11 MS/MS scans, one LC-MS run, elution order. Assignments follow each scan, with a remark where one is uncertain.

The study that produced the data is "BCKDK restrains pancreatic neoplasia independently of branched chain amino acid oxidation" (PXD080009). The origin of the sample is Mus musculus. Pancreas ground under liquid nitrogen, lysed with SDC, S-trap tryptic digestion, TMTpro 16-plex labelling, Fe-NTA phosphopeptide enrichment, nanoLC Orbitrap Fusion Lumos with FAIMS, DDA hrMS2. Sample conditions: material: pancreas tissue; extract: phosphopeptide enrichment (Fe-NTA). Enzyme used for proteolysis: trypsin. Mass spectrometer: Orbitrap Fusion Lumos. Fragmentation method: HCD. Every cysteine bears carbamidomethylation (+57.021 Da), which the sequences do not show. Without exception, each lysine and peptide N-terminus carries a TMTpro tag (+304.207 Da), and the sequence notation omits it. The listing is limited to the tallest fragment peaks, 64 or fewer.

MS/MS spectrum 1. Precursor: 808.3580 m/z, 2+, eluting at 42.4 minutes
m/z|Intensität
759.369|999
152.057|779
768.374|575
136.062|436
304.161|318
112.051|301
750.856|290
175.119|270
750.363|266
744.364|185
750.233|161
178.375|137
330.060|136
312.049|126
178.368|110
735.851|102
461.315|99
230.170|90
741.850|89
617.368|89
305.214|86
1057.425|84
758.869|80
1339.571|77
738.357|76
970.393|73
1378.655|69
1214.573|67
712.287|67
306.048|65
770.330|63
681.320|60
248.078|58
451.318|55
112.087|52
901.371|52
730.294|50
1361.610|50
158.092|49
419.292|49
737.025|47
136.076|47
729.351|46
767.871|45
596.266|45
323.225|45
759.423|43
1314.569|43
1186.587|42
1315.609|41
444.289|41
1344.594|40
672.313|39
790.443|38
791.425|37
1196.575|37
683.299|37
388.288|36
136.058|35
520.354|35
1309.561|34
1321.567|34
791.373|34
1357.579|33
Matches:
#1 RSS[Phospho]MSSYEER 0.90
#2 RS[Phospho]SMSSYEER 0.05
Too few site-determining ions to place the modification firmly.
Calculated mass: 1614.7034 Da
Explained intensity: 32%
Stretches of unproven order: S2-S3, Y7-E8
Annotated peaks (first sequence): {"759.369": "precursor-H3PO4++", "304.161": "y2", "175.119": "y1", "461.315": "b1", "617.368": "b3-H3PO4", "305.214": "intact tag", "1057.425": "y9-H3PO4", "970.393": "y8-H3PO4", "1214.573": "b8-H3PO4", "770.330": "y6", "112.087": "immonium R-NH3", "901.371": "y7", "158.092": "y1-NH3", "136.076": "immonium Y", "596.266": "y4", "672.313": "b9-H3PO4++", "683.299": "y5", "520.354": "a2"}

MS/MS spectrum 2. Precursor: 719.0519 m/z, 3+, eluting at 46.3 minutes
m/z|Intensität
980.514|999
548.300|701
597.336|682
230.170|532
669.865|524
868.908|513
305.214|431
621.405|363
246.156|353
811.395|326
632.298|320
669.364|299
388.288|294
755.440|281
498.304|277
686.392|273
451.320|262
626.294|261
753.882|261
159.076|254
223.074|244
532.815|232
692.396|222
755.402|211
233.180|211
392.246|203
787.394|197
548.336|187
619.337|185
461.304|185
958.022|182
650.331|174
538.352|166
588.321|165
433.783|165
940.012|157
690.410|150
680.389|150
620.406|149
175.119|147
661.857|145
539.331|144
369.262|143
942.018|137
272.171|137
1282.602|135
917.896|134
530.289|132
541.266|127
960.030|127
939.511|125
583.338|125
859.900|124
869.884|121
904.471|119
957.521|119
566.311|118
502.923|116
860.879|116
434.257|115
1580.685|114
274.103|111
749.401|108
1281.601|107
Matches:
#1 SSS[Phospho]PKPQGCSK 0.80
#2 SS[Phospho]SPKPQGCSK 0.20
Too few site-determining ions to place the modification firmly.
Annotated peaks (first sequence): {"980.514": "y6", "548.300": "b3-H3PO4", "305.214": "intact tag", "755.440": "y8++", "686.392": "precursor-H3PO4+++", "451.320": "y1", "755.402": "y4", "392.246": "b1", "538.352": "y2", "588.321": "b5++", "539.331": "b5-H3PO4++"}

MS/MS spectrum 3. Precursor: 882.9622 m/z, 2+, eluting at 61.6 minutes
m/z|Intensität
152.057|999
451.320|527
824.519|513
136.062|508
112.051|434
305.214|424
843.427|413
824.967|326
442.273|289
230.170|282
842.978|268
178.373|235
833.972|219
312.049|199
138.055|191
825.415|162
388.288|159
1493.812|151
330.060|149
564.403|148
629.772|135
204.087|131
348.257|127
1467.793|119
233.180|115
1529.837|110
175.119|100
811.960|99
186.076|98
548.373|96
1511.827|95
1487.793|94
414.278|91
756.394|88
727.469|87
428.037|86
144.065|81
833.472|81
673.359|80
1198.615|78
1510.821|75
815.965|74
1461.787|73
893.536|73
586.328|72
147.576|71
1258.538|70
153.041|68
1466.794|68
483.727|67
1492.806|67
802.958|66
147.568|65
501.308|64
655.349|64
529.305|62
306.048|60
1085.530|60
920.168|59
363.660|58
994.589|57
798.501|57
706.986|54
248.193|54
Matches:
#1 HSGSTS[Phospho]PYLK 0.98
Calculated mass: 1763.9104 Da
Explained intensity: 32%
Stretches of unproven order: T5-S6
Annotated peaks: {"451.320": "y1", "824.519": "y4", "305.214": "intact tag", "843.427": "b6-H3PO4", "442.273": "b1", "833.972": "precursor-H3PO4++", "564.403": "y2", "414.278": "a1", "756.394": "b5-H2O", "727.469": "y3", "673.359": "b4", "893.536": "y5-H3PO4", "586.328": "b3", "501.308": "a2", "655.349": "b4-H2O", "529.305": "b2", "994.589": "y6-H3PO4"}

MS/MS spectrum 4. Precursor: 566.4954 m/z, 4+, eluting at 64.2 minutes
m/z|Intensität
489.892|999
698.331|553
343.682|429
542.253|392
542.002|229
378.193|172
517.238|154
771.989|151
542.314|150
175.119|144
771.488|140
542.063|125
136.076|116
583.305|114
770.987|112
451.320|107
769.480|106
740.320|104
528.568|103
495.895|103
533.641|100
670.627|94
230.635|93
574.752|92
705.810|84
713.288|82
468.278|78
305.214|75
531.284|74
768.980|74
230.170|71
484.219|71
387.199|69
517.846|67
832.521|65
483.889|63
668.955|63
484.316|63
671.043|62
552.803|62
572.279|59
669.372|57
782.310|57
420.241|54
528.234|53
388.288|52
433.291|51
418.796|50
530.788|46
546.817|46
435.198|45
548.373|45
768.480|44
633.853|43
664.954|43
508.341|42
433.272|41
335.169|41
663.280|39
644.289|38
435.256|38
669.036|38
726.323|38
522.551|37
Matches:
#1 YDDYRDYDS[Phospho]PERER 0.99
Calculated mass: 2261.9551 Da
Explained intensity: 42%
Stretches of unproven order: Y4-D8, P10-E11, R12-E13
Annotated peaks: {"698.331": "b3", "343.682": "y5++", "542.253": "precursor-H3PO4++++ iso1", "542.002": "precursor-H3PO4++++", "378.193": "y6-H3PO4++", "517.238": "y8-H3PO4++", "175.119": "y1", "136.076": "immonium Y", "583.305": "b2", "740.320": "b9-H3PO4++", "230.635": "y3++", "574.752": "y9-H3PO4++", "705.810": "b8++", "468.278": "b1", "305.214": "intact tag", "572.279": "y4-NH3", "435.198": "int. DYR", "335.169": "y5-NH3++", "522.551": "y11+++"}

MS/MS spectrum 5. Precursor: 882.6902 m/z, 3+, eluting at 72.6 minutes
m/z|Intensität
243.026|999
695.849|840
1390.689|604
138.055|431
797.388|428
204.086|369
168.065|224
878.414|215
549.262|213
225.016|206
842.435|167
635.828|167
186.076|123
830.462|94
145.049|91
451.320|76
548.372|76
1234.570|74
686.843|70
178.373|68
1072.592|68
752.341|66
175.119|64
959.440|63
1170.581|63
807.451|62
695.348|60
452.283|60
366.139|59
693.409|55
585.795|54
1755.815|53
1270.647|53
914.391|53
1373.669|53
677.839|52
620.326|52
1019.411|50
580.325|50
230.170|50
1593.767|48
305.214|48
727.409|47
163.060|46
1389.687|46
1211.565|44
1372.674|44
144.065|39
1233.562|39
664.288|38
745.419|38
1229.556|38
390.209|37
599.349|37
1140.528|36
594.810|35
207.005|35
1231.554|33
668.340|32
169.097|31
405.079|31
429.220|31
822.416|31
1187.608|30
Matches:
#1 TSSLNLS[Phospho]EDS[Phospho]EGGGDNNDSQR 0.90
Calculated mass: 2645.0452 Da
Explained intensity: 5%
Stretches of unproven order: T1-S3, L6-E11, G12-D18, S19-Q20
Annotated peaks: {"175.119": "y1", "807.451": "b5", "693.409": "b4", "1019.411": "y10", "580.325": "b3", "305.214": "intact tag", "390.209": "y3"}

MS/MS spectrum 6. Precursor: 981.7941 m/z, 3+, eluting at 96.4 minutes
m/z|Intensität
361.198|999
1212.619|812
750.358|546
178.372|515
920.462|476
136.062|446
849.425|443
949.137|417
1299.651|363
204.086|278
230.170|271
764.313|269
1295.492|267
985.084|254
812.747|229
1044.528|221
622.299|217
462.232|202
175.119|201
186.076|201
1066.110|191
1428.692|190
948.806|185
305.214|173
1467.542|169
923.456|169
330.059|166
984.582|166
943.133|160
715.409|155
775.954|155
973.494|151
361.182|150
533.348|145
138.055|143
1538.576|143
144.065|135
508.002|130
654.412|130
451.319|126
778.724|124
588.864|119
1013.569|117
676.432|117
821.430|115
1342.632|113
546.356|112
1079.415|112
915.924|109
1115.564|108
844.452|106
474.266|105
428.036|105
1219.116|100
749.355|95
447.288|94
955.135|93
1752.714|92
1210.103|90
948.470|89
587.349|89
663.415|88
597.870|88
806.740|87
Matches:
#1 S[Phospho]KSTVTLAGDSEAEDCAGDWR 0.50
#2 SKS[Phospho]TVTLAGDSEAEDCAGDWR 0.45
Too few site-determining ions to place the modification firmly.
Annotated peaks (first sequence): {"361.198": "y2", "949.137": "precursor-H3PO4+++", "764.313": "y6", "1295.492": "y11", "175.119": "y1", "305.214": "intact tag", "1467.542": "y13", "775.954": "b10-H3PO4++", "1538.576": "y14", "654.412": "b7-H3PO4++", "1079.415": "y9", "447.288": "b3-H3PO4++", "1752.714": "y16", "597.870": "b6-H3PO4++"}

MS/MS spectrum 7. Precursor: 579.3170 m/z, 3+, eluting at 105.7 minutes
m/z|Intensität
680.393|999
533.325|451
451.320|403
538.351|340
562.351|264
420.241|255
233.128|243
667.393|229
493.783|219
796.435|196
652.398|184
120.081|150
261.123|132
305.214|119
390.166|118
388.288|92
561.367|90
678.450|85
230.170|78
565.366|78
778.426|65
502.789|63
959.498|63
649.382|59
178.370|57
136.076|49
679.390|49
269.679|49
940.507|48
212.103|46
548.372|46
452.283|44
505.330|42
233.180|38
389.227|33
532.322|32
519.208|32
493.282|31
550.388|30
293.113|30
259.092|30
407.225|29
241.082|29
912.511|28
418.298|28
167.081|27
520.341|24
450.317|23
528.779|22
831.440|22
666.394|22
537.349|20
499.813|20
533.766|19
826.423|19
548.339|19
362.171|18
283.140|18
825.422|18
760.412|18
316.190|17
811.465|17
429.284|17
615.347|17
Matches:
#1 DLFPYEESK 0.99
Calculated mass: 1734.9325 Da
Explained intensity: 71%
Stretches of unproven order: none
Annotated peaks: {"680.393": "b3", "533.325": "b2", "451.320": "y1", "538.351": "y2", "420.241": "b1", "233.128": "int. PY-CO", "667.393": "y3", "796.435": "y4", "652.398": "a3", "120.081": "immonium F", "261.123": "int. PY", "305.214": "intact tag", "390.166": "int. PYE", "778.426": "y4-H2O", "959.498": "y5", "649.382": "y3-H2O", "136.076": "immonium Y", "269.679": "y2++", "940.507": "b5", "505.330": "a2", "519.208": "int. PYEE", "293.113": "int. YE", "259.092": "int. EE", "241.082": "int. EE-H2O", "912.511": "a5", "520.341": "y2-H2O", "528.779": "y6++"}

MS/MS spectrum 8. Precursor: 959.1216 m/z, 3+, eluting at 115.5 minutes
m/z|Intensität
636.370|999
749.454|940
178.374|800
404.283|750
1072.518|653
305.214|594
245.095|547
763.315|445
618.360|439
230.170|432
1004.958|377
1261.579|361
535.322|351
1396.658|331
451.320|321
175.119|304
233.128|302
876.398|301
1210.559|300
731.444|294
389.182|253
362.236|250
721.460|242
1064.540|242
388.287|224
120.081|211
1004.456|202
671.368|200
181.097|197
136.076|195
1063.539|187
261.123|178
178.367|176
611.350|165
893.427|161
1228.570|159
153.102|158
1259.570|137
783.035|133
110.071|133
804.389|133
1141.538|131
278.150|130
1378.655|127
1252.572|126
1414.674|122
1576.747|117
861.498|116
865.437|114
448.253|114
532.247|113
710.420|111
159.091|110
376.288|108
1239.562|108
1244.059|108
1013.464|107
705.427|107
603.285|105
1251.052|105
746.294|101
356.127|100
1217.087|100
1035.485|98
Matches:
#1 VMTIPYQPM[Oxidation]PASS[Phospho]PVICAGGQDR 0.90
Calculated mass: 2874.3440 Da
Explained intensity: 54%
Stretches of unproven order: P5-S13, P14-V15, G19-D22
Annotated peaks: {"636.370": "b3", "749.454": "b4", "404.283": "b1", "1072.518": "y10", "305.214": "intact tag", "245.095": "int. PM[Oxidation]", "763.315": "y7", "618.360": "b3-H2O", "535.322": "b2", "1396.658": "y14-H3PO4", "175.119": "y1", "233.128": "int. PY-CO", "876.398": "y8", "731.444": "b4-H2O", "389.182": "int. PYQ", "721.460": "a4", "136.076": "immonium Y", "261.123": "int. PY", "1228.570": "y12-H3PO4", "1141.538": "y11-H3PO4", "532.247": "y5", "376.288": "a1", "603.285": "y6", "746.294": "y7-NH3"}

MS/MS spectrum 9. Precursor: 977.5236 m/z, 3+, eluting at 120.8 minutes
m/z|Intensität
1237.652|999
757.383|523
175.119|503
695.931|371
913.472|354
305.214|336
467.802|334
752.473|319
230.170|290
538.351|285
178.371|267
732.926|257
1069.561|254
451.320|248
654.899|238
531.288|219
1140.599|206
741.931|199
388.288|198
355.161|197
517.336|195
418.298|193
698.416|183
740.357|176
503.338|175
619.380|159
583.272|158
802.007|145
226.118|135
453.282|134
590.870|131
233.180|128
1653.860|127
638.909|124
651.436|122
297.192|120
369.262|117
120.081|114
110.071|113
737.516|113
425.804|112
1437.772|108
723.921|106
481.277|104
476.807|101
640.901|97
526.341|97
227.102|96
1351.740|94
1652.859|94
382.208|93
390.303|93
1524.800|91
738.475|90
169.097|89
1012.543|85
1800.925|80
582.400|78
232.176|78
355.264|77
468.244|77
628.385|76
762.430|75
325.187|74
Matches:
#1 KQS[Phospho]VFGASSLPAGVGVPEQLDR 0.99
Calculated mass: 2929.5560 Da
Explained intensity: 59%
Stretches of unproven order: Q2-F5, G6-A7, S9-L10, G15-V16, P17-E18, Q19-D21
Annotated peaks: {"1237.652": "y12", "757.383": "y6", "175.119": "y1", "913.472": "y8", "305.214": "intact tag", "467.802": "b3-H3PO4++", "1069.561": "y10", "654.899": "b7-H3PO4++", "531.288": "y4", "1140.599": "y11", "741.931": "b9-H3PO4++", "355.161": "int. PEQ", "517.336": "b4-H3PO4++", "698.416": "b8-H3PO4++", "740.357": "y6-NH3", "619.380": "b6-H3PO4++", "583.272": "int. PEQLD", "226.118": "int. PAG", "590.870": "b5-H3PO4++", "1653.860": "y17 iso1", "369.262": "b1++", "120.081": "immonium F", "737.516": "b1", "1437.772": "y14", "481.277": "int. PAGVGV", "227.102": "int. PE", "1652.859": "y17", "382.208": "int. PAGVG", "1524.800": "y15", "169.097": "int. PA", "1012.543": "y9", "468.244": "int. PEQL", "325.187": "int. PAGV"}

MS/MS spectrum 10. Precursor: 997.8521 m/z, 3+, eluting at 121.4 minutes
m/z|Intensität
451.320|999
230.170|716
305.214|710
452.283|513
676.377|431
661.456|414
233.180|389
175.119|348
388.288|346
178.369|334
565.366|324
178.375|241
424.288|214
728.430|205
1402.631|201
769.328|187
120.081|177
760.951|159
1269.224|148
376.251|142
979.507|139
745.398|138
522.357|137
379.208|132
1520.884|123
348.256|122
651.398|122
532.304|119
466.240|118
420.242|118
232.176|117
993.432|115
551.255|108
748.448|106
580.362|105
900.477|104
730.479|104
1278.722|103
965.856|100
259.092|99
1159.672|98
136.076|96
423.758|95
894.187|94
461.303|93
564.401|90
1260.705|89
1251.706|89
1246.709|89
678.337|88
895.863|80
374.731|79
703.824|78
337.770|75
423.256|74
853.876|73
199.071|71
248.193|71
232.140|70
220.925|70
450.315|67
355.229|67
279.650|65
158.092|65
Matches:
#1 FLYGDEEEDIKSES[Phospho]PLK 0.95
Calculated mass: 2990.5347 Da
Explained intensity: 37%
Stretches of unproven order: G4-D5, E6-D9, I10-S14
Annotated peaks: {"451.320": "y1", "305.214": "intact tag", "452.283": "b1", "661.456": "y3", "565.366": "b2", "424.288": "a1", "728.430": "b3", "1402.631": "b9", "120.081": "immonium F", "748.448": "int. DIKS", "900.477": "b5", "730.479": "y4-H3PO4", "136.076": "immonium Y", "564.401": "y2"}

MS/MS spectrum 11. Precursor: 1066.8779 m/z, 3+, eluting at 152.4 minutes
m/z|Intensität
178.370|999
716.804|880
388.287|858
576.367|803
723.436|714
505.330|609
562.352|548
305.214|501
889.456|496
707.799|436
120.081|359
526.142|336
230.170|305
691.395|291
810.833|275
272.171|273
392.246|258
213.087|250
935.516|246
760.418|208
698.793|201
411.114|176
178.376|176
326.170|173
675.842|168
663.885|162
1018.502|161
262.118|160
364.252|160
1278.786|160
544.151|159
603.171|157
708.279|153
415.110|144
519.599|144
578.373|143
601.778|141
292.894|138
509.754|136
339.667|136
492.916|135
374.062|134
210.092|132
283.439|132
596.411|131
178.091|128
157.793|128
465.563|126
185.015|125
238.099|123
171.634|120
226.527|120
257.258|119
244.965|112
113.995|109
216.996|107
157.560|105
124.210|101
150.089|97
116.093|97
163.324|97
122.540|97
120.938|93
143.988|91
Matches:
#1 SLAFPDLS[Phospho]EGSSTEDLFQSVKPR 0.50
#2 SLAFPDLSEGS[Phospho]STEDLFQSVKPR 0.15
#3 SLAFPDLSEGSS[Phospho]TEDLFQSVKPR 0.15
#4 SLAFPDLSEGSST[Phospho]EDLFQSVKPR 0.05
Too few site-determining ions to place the modification firmly.
Annotated peaks (first sequence): {"576.367": "b3", "723.436": "b4", "505.330": "b2", "305.214": "intact tag", "120.081": "immonium F", "272.171": "y2", "392.246": "b1", "935.516": "b6", "326.170": "int. PDL", "364.252": "a1", "1278.786": "y8"}